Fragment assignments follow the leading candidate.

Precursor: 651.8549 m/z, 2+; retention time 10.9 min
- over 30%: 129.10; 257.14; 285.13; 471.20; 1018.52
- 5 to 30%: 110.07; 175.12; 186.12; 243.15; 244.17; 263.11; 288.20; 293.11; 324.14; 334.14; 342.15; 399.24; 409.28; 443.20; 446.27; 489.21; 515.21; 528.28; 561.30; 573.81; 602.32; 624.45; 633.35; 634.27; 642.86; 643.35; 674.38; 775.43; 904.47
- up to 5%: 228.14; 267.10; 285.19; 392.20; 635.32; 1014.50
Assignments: 175.12: y1 +R, 288.20: y2 +L, 446.27: y4 +SA, 561.30: y5 +D, 674.38: y6 +L, 775.43: y7 +T, 904.47: y8 +E, 1018.52: y9 +N, 573.81: y10^2+ +K, 602.32: y11^2+ +G, 285.19: b3 +VGK, 399.24: b4 +N, 528.28: b5 +E, 129.10: a2, 642.86: precursor-H2O^2+, 643.35: precursor-NH3^2+, 186.12: internal-GK, 243.15: internal-KN
Leading candidate: VGKNETLDSALR
How sure: very strong
Modifications: none
Elemental formula: C54H95N17O20
Calculated monoisotopic mass: 1301.6939 Da
Cleavages seen: 10 of 11

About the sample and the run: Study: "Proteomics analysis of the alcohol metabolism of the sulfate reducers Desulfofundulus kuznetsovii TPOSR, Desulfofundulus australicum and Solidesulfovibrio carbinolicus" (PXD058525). Conditions of this sample: organism: Desulfofundulus kuznetsovii; strain: TPOSR; material: cells; genotype: wild type; treatment: electron donor: butanol; dose: 5 mM; medium: sulfate basal medium with cobalt and vitamin B12; time: mid-exponential phase; setting: 55 °C. The peptides result from digestion with trypsin. Setup: Orbitrap Exploris 480, HCD.